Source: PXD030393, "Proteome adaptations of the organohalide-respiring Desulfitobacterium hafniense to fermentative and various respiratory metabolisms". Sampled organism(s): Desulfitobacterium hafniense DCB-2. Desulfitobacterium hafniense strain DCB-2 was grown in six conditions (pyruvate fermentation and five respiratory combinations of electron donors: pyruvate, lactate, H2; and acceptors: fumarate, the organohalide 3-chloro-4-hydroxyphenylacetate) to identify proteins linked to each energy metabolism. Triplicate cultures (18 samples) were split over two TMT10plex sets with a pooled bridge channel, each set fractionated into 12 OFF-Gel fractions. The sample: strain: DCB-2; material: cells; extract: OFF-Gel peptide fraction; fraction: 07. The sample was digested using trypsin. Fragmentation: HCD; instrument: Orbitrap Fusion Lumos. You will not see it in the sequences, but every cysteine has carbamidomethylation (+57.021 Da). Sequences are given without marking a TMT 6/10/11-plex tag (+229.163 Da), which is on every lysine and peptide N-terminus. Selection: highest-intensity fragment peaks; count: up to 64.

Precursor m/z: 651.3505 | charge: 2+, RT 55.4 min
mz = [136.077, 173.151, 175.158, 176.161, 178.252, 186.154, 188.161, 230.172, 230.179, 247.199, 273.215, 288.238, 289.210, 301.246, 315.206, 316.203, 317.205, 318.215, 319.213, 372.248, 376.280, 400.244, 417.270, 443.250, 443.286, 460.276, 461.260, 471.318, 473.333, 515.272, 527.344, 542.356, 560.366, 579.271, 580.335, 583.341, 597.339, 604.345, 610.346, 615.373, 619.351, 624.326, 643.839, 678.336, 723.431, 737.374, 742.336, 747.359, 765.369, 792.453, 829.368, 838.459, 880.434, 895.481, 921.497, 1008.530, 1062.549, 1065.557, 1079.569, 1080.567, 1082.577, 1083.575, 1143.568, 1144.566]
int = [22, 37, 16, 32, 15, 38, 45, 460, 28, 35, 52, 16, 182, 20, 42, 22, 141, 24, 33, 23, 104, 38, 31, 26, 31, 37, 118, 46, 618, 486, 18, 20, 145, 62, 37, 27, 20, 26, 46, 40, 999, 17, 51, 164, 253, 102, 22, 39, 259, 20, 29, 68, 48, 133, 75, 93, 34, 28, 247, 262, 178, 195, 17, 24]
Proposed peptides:
1. SM[+15.9949]DYSPK [99%]
Monoisotopic mass: 1300.6739 Da; Precursor mass error: +9.6 ppm; Explained intensity: 63%; Bond coverage: 6 of 6; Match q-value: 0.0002; From protein: Extracellular ligand-binding receptor (Dhaf_4926, B8G0I4); Organism: Desulfitobacterium hafniense; Neutral mass: 1300.686 Da; Residues whose order the peaks leave open: none
Peak identities: 376.28 [y1] | 473.33 [y2] | 560.37 [y3] | 723.43 [y4] | 838.46 [y5] | 317.21 [b1] | 579.27 [b3] | 742.34 [b4] | 829.37 [b5] | 542.36 [y3-H2O] | 921.50 [y6-CH4SO] | 400.24 [b2-CH4SO] | 515.27 [b3-CH4SO] | 678.34 [b4-CH4SO] | 765.37 [b5-CH4SO] | 289.21 [a1] | 619.35 [precursor-CH4SO²⁺] | 136.08 [imm Y] | 230.17 [tag ion]